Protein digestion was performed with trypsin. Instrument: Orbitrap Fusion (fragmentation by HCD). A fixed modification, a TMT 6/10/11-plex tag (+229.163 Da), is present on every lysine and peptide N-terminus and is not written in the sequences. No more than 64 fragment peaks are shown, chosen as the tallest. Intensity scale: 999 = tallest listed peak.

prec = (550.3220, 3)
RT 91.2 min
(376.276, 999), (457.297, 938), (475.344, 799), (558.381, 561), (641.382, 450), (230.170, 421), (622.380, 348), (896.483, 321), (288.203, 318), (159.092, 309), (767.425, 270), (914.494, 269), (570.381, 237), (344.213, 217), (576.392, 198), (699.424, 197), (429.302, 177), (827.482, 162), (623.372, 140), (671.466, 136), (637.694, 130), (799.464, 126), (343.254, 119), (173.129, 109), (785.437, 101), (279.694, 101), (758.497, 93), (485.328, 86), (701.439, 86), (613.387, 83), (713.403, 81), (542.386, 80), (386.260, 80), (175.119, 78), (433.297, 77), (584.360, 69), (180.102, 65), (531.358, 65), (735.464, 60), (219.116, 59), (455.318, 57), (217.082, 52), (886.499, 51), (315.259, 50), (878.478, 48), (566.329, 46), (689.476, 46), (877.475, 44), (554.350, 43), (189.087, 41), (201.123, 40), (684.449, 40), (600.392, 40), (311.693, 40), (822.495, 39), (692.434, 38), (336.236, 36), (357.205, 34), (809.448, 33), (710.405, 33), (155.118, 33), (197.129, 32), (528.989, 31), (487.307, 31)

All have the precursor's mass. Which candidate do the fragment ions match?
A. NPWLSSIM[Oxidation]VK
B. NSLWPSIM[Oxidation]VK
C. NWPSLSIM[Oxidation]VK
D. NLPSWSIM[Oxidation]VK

D = NLPSWSIM[Oxidation]VK. Matched ions (b and y): 8 for A, 8 for B, 8 for C and 11 for D.

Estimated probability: 99%
Marked peaks: 376.276 -> y(1) | 475.344 -> y(2) | 622.380 -> y(3) | 311.693 -> y(3)²⁺ | 735.464 -> y(4) | 822.495 -> y(5) | 344.213 -> b(1) | 457.297 -> b(2) | 554.350 -> b(3) | 641.382 -> b(4) | 914.494 -> b(6) | 558.381 -> y(3)-CH4SO | 279.694 -> y(3)-CH4SO²⁺ | 671.466 -> y(4)-CH4SO | 758.497 -> y(5)-CH4SO | 623.372 -> b(4)-H2O | 809.448 -> b(5)-H2O | 896.483 -> b(6)-H2O | 429.302 -> a(2) | 613.387 -> a(4) | 886.499 -> a(6) | 528.989 -> parent-CH4SO³⁺ | 173.129 -> SI-CO internal | 201.123 -> SI internal | 159.092 -> imm(W) | 230.170 -> whole tag